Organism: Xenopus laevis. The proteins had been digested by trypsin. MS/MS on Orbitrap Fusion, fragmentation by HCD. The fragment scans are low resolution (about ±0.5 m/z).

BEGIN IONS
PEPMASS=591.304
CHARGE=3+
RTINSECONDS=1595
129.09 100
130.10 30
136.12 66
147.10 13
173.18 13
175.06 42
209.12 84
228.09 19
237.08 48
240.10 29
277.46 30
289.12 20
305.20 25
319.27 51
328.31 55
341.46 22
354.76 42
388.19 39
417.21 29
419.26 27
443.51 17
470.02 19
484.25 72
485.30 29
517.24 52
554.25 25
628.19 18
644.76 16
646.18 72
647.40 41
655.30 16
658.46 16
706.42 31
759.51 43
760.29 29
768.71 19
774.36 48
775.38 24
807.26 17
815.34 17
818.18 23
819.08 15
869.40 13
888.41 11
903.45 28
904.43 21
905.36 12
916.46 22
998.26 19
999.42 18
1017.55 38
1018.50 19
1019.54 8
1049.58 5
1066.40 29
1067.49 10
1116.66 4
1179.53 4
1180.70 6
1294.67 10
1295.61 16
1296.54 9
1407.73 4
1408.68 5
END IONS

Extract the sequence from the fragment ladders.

Given a precursor m/z of 591.304 and a charge of 3+, the neutral mass equals 1770.890 Da.

y ladder, starting at 19.018 for water plus a proton, read from the C-terminus:
y1 175.06: +156.04 = R
y? 289.12: +114.06 = tentatively N, or G + G
y? 388.19: +99.07 = V
y? 517.24: +129.05 = E
y? 646.18: +128.94 = E
y? 774.36: +128.18 = K/Q
y? 903.45: +129.09 = E
y? 1066.40: +162.95 = Y
y? 1179.53: +113.13 = L/I
y? 1294.67: +115.14 = D
y? 1407.73: +113.06 = L/I
From the final y ion to the full peptide (MH+): 364.17 = residues left unassigned

Stepping through the b ions from the N-terminus, beginning from a proton (1.007):
b2 237.08: +236.07 = a gap (could be H + V, in either order)
b? 706.42: +469.34 = residues left unassigned
b? 869.40: +162.98 = Y

From b 237.08, y 1407.73 and the neutral mass: 128.09 = K/Q

So far the sequence reads {236.07}(K/Q)LDLYE(K/Q)EEV{114.06}R, with masses in place of the unread parts. Any L could be I.

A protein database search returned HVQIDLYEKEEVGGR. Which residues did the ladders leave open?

236.07 = HV (calculated 236.127)
114.06 = GG (calculated 114.043)
The whole peptide comes to 1770.890 Da, against 1770.890 measured.

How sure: confident, 99%
Assigned peaks:
136.12: immonium Y
175.06: y(1)
209.12: a(2)
237.08: b(2)
240.10: b(4)²⁺
289.12: y(3)
388.19: y(4)
419.26: b(10)³⁺
470.02: y(12)³⁺
517.24: y(5)
628.19: b(10)²⁺ or y(6)-H2O
646.18: y(6)
706.42: b(6)
759.51: y(13)-H2O²⁺
768.71: y(13)²⁺
774.36: y(7)
775.38: y(7)+i
818.18: y(14)²⁺
869.40: b(7)
903.45: y(8)
1049.58: y(9)-NH3
1066.40: y(9)
1067.49: y(9)+i
1179.53: y(10)
1294.67: y(11)
1407.73: y(12)
1408.68: y(12)+i